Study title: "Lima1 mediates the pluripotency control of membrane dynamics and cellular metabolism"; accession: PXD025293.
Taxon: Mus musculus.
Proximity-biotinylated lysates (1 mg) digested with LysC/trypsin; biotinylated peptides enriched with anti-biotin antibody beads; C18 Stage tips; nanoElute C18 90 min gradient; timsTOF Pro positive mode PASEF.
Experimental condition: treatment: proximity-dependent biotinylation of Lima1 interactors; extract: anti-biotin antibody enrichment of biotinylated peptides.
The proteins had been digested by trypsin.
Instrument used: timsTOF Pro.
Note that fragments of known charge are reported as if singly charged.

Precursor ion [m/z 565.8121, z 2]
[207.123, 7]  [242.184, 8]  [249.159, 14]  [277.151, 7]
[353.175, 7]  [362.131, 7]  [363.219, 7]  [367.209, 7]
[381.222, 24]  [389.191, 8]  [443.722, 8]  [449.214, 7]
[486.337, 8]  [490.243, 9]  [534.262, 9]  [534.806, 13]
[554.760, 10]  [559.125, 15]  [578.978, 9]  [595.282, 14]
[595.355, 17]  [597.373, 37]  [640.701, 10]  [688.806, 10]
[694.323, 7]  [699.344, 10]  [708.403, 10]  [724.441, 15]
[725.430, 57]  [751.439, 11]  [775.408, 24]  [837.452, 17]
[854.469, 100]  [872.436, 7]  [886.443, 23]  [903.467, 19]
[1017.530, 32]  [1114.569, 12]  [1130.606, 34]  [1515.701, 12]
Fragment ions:
  597.373 y5
  725.430 y6
  363.219 y6²⁺
  854.469 y7
  1017.530 y8
  277.151 b2
  534.262 b4
  242.184 y2-H2O
  708.403 y6-NH3
  837.452 y7-NH3
  249.159 a2
What it could be:
1. LYEQSLHIK (0.98)
PTMs: none | Formula: C52H83N13O15 | Precursor mass error: -3.1 ppm | Intensity explained: 45% | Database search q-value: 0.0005 | From protein: COP9 signalosome complex subunit 2 (Cops2, P61202) | Position in protein: 217-225 | Protein's organism: Mus musculus | Measured neutral mass: 1129.610 Da | Order taken from the database: S5-K9